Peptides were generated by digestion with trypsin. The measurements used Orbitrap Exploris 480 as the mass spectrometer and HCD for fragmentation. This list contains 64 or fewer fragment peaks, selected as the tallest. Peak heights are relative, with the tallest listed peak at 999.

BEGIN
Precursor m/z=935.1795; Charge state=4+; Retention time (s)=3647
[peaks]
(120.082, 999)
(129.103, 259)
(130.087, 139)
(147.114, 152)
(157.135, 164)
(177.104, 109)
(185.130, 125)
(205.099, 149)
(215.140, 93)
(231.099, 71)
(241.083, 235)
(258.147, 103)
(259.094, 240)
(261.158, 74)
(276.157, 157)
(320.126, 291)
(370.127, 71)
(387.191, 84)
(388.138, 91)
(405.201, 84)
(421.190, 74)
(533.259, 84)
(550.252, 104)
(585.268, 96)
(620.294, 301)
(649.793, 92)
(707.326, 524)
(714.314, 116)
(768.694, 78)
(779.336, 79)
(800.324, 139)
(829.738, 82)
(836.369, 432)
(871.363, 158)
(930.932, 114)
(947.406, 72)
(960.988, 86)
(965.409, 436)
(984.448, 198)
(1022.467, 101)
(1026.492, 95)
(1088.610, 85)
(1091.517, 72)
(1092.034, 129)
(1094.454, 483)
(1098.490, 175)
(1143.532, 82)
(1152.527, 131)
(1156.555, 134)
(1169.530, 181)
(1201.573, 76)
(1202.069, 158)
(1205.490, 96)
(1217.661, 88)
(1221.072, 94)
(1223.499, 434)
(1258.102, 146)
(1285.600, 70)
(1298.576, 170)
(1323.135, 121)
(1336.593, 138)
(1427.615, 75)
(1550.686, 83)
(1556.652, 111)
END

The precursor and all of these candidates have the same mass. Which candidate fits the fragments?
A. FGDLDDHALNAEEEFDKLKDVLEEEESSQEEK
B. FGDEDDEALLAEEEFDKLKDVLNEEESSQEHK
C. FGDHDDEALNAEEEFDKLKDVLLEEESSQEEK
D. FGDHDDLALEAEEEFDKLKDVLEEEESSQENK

FGDLDDHALNAEEEFDKLKDVLEEEESSQEEK, option A.

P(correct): 0.99
Ions assigned:
120.082: Imm-F
129.103: y_1-H2O
130.087: y_1-NH3
147.114: y_1
157.135: AL-CO internal
177.104: a_2
185.130: AL internal
205.099: b_2
231.099: EE-CO internal
241.083: EE-H2O internal
258.147: y_2-H2O
259.094: EE internal
276.157: y_2
320.126: b_3
370.127: EEE-H2O internal
387.191: y_3-H2O
388.138: EEE internal
405.201: y_3
533.259: y_4
585.268: b_11++
620.294: y_5
649.793: b_12++
707.326: y_6
714.314: b_13++
800.324: b_7
836.369: y_7
871.363: b_8
930.932: precursor-NH3++++
947.406: y_8-H2O
965.409: y_8
984.448: b_9
1094.454: y_9
1098.490: b_10
1143.532: b_20-NH3++
1169.530: b_11
1201.573: b_21++
1202.069: b_21++ isotope
1205.490: y_10-H2O
1223.499: y_10
1258.102: b_22++
1298.576: b_12
1336.593: y_11
1427.615: b_13
1550.686: y_13
1556.652: b_14